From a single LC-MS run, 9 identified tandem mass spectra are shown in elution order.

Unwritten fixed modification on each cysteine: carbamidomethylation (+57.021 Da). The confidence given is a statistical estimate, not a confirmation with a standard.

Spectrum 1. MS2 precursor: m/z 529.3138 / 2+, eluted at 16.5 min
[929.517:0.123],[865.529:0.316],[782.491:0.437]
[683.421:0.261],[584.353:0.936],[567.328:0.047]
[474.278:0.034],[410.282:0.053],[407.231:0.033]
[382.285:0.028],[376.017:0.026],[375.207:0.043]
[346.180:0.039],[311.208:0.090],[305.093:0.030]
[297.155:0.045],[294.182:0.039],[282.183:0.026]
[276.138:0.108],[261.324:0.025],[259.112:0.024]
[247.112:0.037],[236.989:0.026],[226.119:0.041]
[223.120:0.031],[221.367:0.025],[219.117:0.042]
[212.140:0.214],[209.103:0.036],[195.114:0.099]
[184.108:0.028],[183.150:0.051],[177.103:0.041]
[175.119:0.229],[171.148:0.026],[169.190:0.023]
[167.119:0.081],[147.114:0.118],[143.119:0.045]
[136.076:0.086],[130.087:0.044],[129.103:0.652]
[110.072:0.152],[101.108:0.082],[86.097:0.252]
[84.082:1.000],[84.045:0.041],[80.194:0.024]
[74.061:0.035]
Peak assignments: 175.119: y1+ +R; 584.353: y5+; 683.421: y6+ +V; 782.491: y7+ +V; 276.138: b2+ +KM(ox); 375.207: b3+ +V; 474.278: b4+ +V; 567.328: y5-NH3+; 865.529: y8-CH4SO+; 212.140: b2-CH4SO+; 259.112: b2-NH3+; 311.208: b3-CH4SO+; 101.108: a1+; 219.117: int(M(ox)V-CO); 226.119: int(PQ); 247.112: int(M(ox)V); 297.155: int(PQA); 346.180: int(M(ox)VV); 84.045: immonium Q-NH3; 84.082: immonium K-NH3; 86.097: immonium L/I
Peptide candidates:
  KM(ox)VVPQALR | 99%
Mods: oxidation on M2
Monoisotopic mass: 1056.6114 Da
Mass error: +1.6 ppm
Source protein: 60S ribosomal protein L16 (SMACR_03924, A0A8S9A469)

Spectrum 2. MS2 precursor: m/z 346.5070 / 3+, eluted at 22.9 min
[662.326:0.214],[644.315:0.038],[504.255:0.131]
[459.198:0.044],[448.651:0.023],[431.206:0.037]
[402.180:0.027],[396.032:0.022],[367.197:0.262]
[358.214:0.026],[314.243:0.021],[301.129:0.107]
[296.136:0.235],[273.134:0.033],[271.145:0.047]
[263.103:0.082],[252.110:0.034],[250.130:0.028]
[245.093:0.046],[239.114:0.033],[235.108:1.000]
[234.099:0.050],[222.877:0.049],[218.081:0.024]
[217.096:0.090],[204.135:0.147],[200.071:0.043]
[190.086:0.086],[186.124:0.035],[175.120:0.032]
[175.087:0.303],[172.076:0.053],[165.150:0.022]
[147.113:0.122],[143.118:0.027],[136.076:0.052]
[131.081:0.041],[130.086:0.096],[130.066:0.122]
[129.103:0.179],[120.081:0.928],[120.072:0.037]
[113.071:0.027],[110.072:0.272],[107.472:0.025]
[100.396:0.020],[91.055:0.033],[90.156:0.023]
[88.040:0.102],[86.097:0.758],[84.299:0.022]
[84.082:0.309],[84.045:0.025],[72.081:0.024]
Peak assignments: 147.113: y1+ +K; 204.135: y2+ +G; 367.197: y3+ +Y; 504.255: y4+ +H; 662.326: y6+ +GT; 263.103: b2+ +DF; 129.103: y1-H2O+; 130.086: y1-NH3+; 186.124: y2-H2O+; 644.315: y6-H2O+; 245.093: b2-H2O+; 88.040: a1+; 235.108: a2+; 239.114: int(TH); 273.134: int(HY-CO); 296.136: int(GTH); 301.129: int(HY); 402.180: int(THY); 459.198: int(GTHY); 84.082: immonium K-NH3; 86.097: immonium L/I; 110.072: immonium H; 120.081: immonium F; 136.076: immonium Y
Peptide candidates:
  DFLGTHYGK | 99%
Mods: none
Monoisotopic mass: 1036.4978 Da
Mass error: +1.3 ppm
Source protein: Uncharacterized protein (SMACR_07799, A0A8S8ZII8)

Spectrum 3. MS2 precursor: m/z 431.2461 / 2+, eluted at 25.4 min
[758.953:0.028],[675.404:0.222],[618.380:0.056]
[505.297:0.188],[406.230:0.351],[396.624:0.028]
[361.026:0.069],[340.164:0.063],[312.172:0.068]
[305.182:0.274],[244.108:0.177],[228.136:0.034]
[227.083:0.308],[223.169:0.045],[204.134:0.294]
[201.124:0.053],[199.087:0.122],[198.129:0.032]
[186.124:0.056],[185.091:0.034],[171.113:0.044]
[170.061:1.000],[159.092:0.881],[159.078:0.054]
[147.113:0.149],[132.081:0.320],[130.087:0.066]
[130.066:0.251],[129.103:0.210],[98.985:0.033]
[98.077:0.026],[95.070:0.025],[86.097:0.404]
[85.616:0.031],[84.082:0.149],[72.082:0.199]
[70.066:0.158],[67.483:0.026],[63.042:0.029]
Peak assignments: 147.113: y1+ +K; 204.134: y2+ +G; 305.182: y3+ +T; 406.230: y4+ +T; 505.297: y5+ +V; 618.380: y6+ +I; 675.404: y7+ +G; 244.108: b2+ +WG; 129.103: y1-H2O+; 130.087: y1-NH3+; 186.124: y2-H2O+; 159.078: int(TG); 171.113: int(GI); 201.124: int(VT); 72.082: immonium V; 84.082: immonium K-NH3; 86.097: immonium L/I; 159.092: immonium W
Peptide candidates:
  WGIVTTGK | 99%
Mods: none
Monoisotopic mass: 860.4756 Da
Mass error: +2.4 ppm
Source protein: DCG1 protein (SMACR_06924, A0A8S8ZVU8)

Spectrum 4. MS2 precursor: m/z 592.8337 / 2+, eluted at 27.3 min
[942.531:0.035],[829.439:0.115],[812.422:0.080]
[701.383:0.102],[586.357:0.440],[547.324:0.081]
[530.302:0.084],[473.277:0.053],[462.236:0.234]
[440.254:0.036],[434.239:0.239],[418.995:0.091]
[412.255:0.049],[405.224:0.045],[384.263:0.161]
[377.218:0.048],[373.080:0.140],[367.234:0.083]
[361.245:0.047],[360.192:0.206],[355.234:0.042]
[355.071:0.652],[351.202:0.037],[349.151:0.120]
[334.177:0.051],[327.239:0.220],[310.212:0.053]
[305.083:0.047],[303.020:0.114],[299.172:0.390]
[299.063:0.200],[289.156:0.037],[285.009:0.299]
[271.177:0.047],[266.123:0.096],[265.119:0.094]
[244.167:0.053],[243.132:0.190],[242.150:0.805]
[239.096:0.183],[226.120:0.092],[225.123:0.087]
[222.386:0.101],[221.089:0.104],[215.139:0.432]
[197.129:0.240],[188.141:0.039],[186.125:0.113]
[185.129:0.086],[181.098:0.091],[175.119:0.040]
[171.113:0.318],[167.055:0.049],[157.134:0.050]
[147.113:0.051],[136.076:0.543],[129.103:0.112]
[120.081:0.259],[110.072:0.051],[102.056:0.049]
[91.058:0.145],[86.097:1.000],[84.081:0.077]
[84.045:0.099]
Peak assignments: 147.113: y1+ +K; 361.245: y3+ +TL; 586.357: y5+ +PQ; 701.383: y6+ +D; 351.202: y6++; 829.439: y7+ +Q; 942.531: y8+ +I; 243.132: b2+ +EL; 129.103: y1-H2O+; 812.422: y7-NH3+; 225.123: b2-H2O+; 102.056: a1+; 215.139: a2+; 355.234: int(LIQ); 440.254: int(PQTL); 84.045: immonium E-H2O; 84.081: immonium K-NH3; 86.097: immonium L/I
Peptide candidates:
  ELIQDPQTLK | 99%
Mods: none
Monoisotopic mass: 1183.6449 Da
Mass error: +6.7 ppm
Source protein: Fumarylacetoacetase-like C-terminal domain-containing protein (SMACR_08050, A0A8S8ZQC6)

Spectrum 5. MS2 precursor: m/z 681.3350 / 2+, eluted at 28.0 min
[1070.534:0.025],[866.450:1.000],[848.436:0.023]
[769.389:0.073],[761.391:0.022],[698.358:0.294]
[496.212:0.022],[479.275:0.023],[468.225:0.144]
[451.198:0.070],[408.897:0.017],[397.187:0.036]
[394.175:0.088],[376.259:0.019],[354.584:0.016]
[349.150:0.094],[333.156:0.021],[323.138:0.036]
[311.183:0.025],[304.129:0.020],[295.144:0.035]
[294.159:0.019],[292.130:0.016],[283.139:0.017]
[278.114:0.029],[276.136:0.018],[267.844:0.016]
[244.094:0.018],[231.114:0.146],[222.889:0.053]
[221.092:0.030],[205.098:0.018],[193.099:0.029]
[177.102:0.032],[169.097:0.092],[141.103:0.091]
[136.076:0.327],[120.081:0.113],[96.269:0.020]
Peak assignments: 698.358: y7+; 769.389: y8+ +A; 866.450: y9+ +P; 1070.534: y11+ +GF; 292.130: b3+ +AGY; 349.150: b4+ +G; 496.212: b5+ +F; 848.436: y9-H2O+; 468.225: a5+; 141.103: int(PA-CO); 169.097: int(PA); 177.102: int(GF-CO); 193.099: int(GY-CO); 205.098: int(GF); 221.092: int(GY); 278.114: int(GYG); 283.139: int(PNA); 311.183: int(PGR); 120.081: immonium F; 136.076: immonium Y
Peptide candidates:
  AGYGFPAPGRPNAS | 90%
Mods: none
Monoisotopic mass: 1360.6524 Da
Mass error: +2.2 ppm
Source protein: Dihydroneopterin aldolase/epimerase domain-containing protein (SMACR_04808, A0A8S8ZRG6)

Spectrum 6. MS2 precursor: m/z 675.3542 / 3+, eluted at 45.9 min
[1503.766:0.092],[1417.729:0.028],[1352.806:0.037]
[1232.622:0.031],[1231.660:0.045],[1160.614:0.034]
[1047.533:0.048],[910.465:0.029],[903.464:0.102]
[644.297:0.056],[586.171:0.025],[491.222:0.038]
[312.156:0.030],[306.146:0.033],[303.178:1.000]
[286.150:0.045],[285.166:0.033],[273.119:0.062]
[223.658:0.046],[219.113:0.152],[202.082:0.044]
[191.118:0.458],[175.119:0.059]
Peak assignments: 175.119: y1+ +R; 303.178: y2+ +Q; 644.297: y5+ +PED; 903.464: y15++; 219.113: b2+ +AF; 306.146: b3+ +S; 491.222: b5+ +NA; 285.166: y2-H2O+; 286.150: y2-NH3+; 191.118: a2+; 202.082: int(SN); 273.119: int(SNA)
Peptide candidates:
  AFSNAALHWILRPEDQR | 90%
Mods: none
Monoisotopic mass: 2023.0388 Da
Mass error: +1.0 ppm
Source protein: Methyltransferase domain-containing protein (SMACR_01627, A0A8S9A0M5)

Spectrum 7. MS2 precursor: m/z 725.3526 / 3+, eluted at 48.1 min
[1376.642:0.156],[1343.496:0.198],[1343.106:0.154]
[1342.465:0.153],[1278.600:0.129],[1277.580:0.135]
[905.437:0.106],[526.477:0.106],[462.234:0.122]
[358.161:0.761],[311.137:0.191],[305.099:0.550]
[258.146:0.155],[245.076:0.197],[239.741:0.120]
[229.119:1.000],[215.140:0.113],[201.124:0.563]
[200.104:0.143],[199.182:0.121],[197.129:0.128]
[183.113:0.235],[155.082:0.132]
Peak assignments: 462.234: y3+ +WEK; 1277.580: y9+; 1376.642: y10+ +V; 229.119: b2+ +LD; 358.161: b3+ +E; 258.146: y2-H2O+; 201.124: a2+; 200.104: int(QA); 245.076: int(DE)
Peptide candidates:
  LDEIQAQVDQEKEWWEK | 90%
Mods: none
Monoisotopic mass: 2173.0328 Da
Mass error: +1.5 ppm
Source protein: Translocation protein sec66 (SMACR_04338, A0A8S9A2L2)

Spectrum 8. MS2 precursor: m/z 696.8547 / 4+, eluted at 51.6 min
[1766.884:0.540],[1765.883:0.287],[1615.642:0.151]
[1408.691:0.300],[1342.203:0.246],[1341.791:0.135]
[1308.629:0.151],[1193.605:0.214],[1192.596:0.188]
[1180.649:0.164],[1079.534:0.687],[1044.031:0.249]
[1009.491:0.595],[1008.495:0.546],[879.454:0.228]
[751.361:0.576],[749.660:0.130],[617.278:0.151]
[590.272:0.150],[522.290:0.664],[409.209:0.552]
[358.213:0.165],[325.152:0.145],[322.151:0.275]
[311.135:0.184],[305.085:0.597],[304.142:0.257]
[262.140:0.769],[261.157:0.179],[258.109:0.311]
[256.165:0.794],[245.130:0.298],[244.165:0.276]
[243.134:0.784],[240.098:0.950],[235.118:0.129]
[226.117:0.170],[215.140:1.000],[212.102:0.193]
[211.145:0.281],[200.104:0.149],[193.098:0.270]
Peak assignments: 262.140: y2+ +DK; 409.209: y3+ +F; 522.290: y4+ +L; 751.361: y6+ +ND; 879.454: y7+ +K; 1008.495: y8+ +E; 1079.534: y9+ +A; 1408.691: y12+ +TDL; 1765.883: y15+ +PFL; 1044.031: y18++ +PSH; 256.165: b3+ +AAL; 304.142: int(PSH-H2O); 322.151: int(PSH); 358.213: int(PFL); 1009.491: y8+ isotope; 1766.884: y15+ isotope
Peptide candidates:
  AALEQANPSHPFLTDLAEKNDLFDK | 90%
Mods: none
Monoisotopic mass: 2783.3766 Da
Mass error: +4.7 ppm
Source protein: Coatomer subunit epsilon (SMACR_02690, A0A8S9A5W7)

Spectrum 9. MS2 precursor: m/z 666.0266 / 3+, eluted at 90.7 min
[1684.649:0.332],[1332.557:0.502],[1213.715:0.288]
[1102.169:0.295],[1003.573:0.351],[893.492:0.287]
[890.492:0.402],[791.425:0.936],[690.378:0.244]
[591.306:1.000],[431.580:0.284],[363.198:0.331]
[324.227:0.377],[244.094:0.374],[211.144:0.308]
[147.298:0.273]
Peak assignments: 363.198: y3+ +TSR; 591.306: y5+ +LD; 690.378: y6+ +V; 791.425: y7+ +T; 890.492: y8+ +V; 1003.573: y9+ +L; 1213.715: y11+ +PL; 211.144: int(PI); 244.094: int(ADG); 324.227: int(PLL)
Peptide candidates:
  (ac)-AADGPITDPLLVTVLDTSR | 90%
Mods: acetylation on the N-terminus
Monoisotopic mass: 1995.0524 Da
Mass error: +2.8 ppm
Source protein: THOC5 protein (SMACR_02959, A0A8S8ZX93)

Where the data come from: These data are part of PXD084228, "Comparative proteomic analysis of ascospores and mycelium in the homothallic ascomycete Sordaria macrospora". The sample derives from Sordaria macrospora. Mycelium (liquid SWG, 4 days) or ascospores (solid SWG, 9-12 days) ground in liquid nitrogen, lysed; 12% SDS-PAGE lanes cut into 6 slices, in-gel digestion, C18 STAGE tips; nanoLC C18 on Q Exactive HF, data-dependent top-10 HCD. Sample details: genotype: wild type; medium: SWG medium. Digest: trypsin. Acquired on Q Exactive HF with HCD.